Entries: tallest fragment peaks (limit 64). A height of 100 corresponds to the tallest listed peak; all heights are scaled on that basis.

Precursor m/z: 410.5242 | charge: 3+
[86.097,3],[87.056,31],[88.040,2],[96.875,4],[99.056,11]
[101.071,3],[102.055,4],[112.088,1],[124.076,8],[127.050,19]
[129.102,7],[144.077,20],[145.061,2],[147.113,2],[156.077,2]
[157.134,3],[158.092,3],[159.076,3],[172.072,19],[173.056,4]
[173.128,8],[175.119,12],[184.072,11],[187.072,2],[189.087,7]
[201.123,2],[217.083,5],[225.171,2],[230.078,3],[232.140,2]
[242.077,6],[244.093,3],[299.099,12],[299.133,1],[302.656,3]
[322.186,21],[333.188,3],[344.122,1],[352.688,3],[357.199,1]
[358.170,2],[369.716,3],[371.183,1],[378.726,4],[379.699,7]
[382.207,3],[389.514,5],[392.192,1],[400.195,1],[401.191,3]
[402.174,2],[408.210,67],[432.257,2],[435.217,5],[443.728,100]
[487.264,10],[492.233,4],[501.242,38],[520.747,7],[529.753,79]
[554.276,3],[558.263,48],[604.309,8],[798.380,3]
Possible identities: {"(+57.02)-GGGDAGDRPSGAR": "80%", "anything else": "20%"}
Precursor neutral mass: 1228.551 Da
Peak identities: 175.119 (y1), 487.264 (y5), 322.186 (y6 2+), 379.699 (y7 2+), 408.210 (y8 2+), 443.728 (y9 2+), 501.242 (y10 2+), 529.753 (y11 2+), 558.263 (y12 2+), 172.072 (b2), 344.122 (b4), 158.092 (y1-NH3), 371.183 (y7-NH3 2+), 798.380 (y8-NH3), 435.217 (y9-NH3 2+), 492.233 (y10-H2O 2+), 520.747 (y11-H2O 2+), 87.056 (a1), 144.077 (a2), 127.050 (int. SG-H2O), 145.061 (int. SG), 159.076 (int. DA-CO), 173.056 (int. GD), 187.072 (int. DA), 230.078 (int. GGD), 244.093 (int. GDA), 400.195 (int. AGDR), 88.040 (immonium D), 112.088 (immonium R-NH3)

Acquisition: Experimental condition: organism: Synechococcus; treatment: cyanophage infection. Peptides were produced with trypsin as the protease. Precursors were fragmented using HCD; instrument: Q Exactive.